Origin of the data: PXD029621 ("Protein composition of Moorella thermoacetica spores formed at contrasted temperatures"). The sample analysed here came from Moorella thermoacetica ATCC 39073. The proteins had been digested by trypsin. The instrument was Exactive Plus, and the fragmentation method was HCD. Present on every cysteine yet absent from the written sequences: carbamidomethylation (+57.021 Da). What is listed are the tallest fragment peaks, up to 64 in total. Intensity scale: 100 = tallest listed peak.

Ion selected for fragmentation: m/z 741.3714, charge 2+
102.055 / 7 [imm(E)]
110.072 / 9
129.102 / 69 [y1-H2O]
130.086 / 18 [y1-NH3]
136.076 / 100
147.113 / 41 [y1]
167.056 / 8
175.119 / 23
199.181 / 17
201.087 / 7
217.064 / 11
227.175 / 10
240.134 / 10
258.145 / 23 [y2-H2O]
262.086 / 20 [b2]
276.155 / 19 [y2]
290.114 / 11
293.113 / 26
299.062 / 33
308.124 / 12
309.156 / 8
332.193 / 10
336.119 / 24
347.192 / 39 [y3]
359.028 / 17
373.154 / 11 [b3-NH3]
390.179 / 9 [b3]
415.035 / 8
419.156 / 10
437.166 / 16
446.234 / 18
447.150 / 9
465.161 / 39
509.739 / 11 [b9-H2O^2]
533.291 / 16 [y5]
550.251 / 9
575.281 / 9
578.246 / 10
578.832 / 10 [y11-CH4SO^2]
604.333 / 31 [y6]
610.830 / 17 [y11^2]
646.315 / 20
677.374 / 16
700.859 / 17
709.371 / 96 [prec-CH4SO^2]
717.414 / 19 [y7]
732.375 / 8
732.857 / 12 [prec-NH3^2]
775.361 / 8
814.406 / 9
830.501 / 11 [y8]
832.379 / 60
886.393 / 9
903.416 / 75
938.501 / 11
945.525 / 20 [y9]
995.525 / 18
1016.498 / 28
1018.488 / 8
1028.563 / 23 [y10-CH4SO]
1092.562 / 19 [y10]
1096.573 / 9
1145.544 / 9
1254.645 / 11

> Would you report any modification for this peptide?
Yes, it bears oxidation on M1 and oxidation on M4.

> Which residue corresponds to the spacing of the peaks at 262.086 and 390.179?
The difference is 128.093, which corresponds to lysine (K), residue mass 128.095.

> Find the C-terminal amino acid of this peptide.
K, lysine.

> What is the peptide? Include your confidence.
M[+15.9949]NKM[+15.9949]DLIASVAEK
Estimated confidence: almost certain

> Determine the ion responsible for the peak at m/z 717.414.
The identity of the m/z 717.414 peak is y7: the last 7 residues (IASVAEK), charge 1+.